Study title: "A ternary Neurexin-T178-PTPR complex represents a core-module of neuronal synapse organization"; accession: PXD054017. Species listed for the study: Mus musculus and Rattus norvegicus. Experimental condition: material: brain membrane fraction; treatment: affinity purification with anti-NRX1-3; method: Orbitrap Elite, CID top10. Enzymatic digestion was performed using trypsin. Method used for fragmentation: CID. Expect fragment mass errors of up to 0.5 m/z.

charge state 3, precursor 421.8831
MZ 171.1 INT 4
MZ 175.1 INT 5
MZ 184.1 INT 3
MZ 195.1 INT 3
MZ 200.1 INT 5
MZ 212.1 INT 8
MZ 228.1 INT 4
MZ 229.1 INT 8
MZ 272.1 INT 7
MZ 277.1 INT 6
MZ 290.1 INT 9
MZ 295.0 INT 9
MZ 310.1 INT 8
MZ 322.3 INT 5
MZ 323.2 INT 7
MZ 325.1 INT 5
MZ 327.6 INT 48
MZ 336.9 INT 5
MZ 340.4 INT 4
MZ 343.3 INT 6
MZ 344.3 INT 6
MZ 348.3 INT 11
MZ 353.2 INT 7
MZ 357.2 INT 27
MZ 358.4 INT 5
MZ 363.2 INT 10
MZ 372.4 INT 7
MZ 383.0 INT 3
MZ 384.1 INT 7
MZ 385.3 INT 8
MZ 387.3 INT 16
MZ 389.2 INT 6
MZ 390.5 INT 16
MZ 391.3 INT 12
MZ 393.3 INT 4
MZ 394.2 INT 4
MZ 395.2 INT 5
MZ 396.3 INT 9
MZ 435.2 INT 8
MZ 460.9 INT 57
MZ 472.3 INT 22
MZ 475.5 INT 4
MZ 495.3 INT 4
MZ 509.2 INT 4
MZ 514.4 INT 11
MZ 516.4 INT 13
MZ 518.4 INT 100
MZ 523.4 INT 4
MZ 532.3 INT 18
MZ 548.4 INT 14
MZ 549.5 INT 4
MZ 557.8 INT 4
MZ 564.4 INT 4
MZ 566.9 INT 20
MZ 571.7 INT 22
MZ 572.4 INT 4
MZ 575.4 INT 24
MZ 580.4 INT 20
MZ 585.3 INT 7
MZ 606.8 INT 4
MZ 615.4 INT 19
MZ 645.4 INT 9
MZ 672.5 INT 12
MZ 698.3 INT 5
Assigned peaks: 175.1 y1 +R | 290.1 y2 +S[Formyl] | 532.3 y4 +EL | 645.4 y5 +L | 387.3 y6^2 +K | 460.9 y7^2 +F | 518.4 y8^2 +D | 575.4 y9^2 +N | 229.1 b2 +NN | 344.3 b3 +D | 310.1 b5^2 +FK | 385.3 y3-H2O | 514.4 y4-H2O | 212.1 b2-NH3
Possible peptides:
1. NNDFKLELS[Formyl]R - highly likely
Chemical formula: C54H86N16O19; Monoisotopic mass: 1262.6255 Da; Precursor mass error: +1.5 ppm; Intensity explained: 39%; Backbone bonds with an ion: 8 of 9; Observed mass: 1262.627 Da; Residues the ladder does not order: E7-L8